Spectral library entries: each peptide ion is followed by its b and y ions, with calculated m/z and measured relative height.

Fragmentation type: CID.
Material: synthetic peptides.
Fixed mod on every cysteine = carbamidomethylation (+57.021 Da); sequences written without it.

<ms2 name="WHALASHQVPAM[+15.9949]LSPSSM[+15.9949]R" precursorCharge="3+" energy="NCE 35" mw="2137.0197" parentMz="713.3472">
<mzs>324.146 395.183 402.201 409.186 466.230 470.715 508.267 515.765 554.760 564.291 579.304 593.271 599.809 604.294 666.336 668.323 673.327 680.303 729.869 736.853 773.385 780.369 793.387 803.395 815.887 872.429 907.948 908.944 931.453 940.423 976.477 1011.460 1030.522 1108.513 1198.612 1207.581</mzs>
<intensities>31 9 2 1 25 3 8 20 100 4 3 37 7 7 2 2 20 29 22 2 29 6 13 3 9 22 82 34 4 5 3 3 54 39 2 2</intensities>
<assignment>"b2" "b3" "b7++" "y3" "b8++" "y8++" "b4" "b9++" "y10++" "b10++" "b5" "y5" "b11++" "y11++" "b6" "y12++" "b12++" "y6" "b13++" "y13++" "b14++" "y14++" "y7" "b7" "y15++" "y16++" "y17++" "b17++" "b8" "y8" "y18++" "y9" "b9" "y10" "b11" "y11"</assignment>
</ms2>

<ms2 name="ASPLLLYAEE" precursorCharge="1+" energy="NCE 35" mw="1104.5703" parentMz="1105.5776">
<mzs>348.140 482.297 511.203 595.381 624.288 737.372 758.445 829.482 947.508 958.524</mzs>
<intensities>1 5 1 23 6 5 61 62 35 100</intensities>
<assignment>"y3" "b5" "y4" "b6" "y5" "y6" "b7" "b8" "y8" "b9"</assignment>
</ms2>

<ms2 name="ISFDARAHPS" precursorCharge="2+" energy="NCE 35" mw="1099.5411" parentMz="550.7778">
<mzs>201.123 203.103 319.672 340.162 348.192 381.201 411.199 449.730 450.720 463.219 494.236 498.257 534.256 567.300 638.337 690.357 753.364 761.394 898.453 900.432 987.464</mzs>
<intensities>3 35 5 2 2 1 2 22 20 11 28 23 12 2 17 4 7 13 100 12 4</intensities>
<assignment>"b2" "y2" "y6++" "y3" "b3" "b7++" "y4" "b8++" "y8++" "b4" "y9++" "b9++" "b5" "y5" "y6" "b6" "y7" "b7" "b8" "y8" "y9"</assignment>
</ms2>

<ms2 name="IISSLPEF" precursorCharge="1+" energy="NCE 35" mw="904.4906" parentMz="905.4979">
<mzs>295.129 392.182 401.239 505.266 514.324 592.298 679.330 740.419 792.414</mzs>
<intensities>2 100 21 6 51 2 10 13 2</intensities>
<assignment>"y2" "y3" "b4" "y4" "b5" "y5" "y6" "b7" "y7"</assignment>
</ms2>

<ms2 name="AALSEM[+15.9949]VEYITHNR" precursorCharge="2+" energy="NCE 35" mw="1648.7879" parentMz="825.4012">
<mzs>256.166 289.162 343.198 426.221 472.240 516.267 527.268 589.785 619.276 640.353 654.306 681.324 697.822 718.344 738.345 754.364 789.883 803.416 847.387 932.458 1010.450 1031.527 1123.534 1178.562 1224.582 1307.605 1361.641 1394.637 1475.683</mzs>
<intensities>4 10 2 25 4 6 100 10 6 43 18 6 35 39 6 49 16 94 12 65 20 33 14 29 4 8 10 12 6</intensities>
<assignment>"b3" "y2" "b4" "y3" "b5" "y8++" "y4" "y9++" "b6" "y5" "y10++" "b12++" "y11++" "b7" "b13++" "y12++" "y13++" "y6" "b8" "y7" "b9" "y8" "b10" "y9" "b11" "y10" "b12" "y11" "b13"</assignment>
</ms2>

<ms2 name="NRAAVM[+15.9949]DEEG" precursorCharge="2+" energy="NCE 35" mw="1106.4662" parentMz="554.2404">
<mzs>205.082 271.151 334.124 342.188 413.226 449.151 452.203 497.219 512.294 516.724 596.187 659.329 695.255 766.292 774.356 837.329 903.399</mzs>
<intensities>3 2 2 2 9 5 19 3 31 100 8 15 6 2 7 5 19</intensities>
<assignment>"y2" "b2" "y3" "b3" "b4" "y4" "b8++" "y9++" "b5" "b9++" "y5" "b6" "y6" "y7" "b7" "y8" "b8"</assignment>
</ms2>

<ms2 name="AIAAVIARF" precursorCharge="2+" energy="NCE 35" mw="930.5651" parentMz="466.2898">
<mzs>166.086 185.128 256.166 322.187 327.203 374.229 383.750 393.224 426.271 506.309 539.355 605.377 610.392 676.414 747.451 766.493</mzs>
<intensities>32 15 12 21 21 5 92 30 44 62 23 32 19 15 44 100</intensities>
<assignment>"y1" "b2" "b3" "y2" "b4" "y7++" "b8++" "y3" "b5" "y4" "b6" "y5" "b7" "y6" "y7" "b8"</assignment>
</ms2>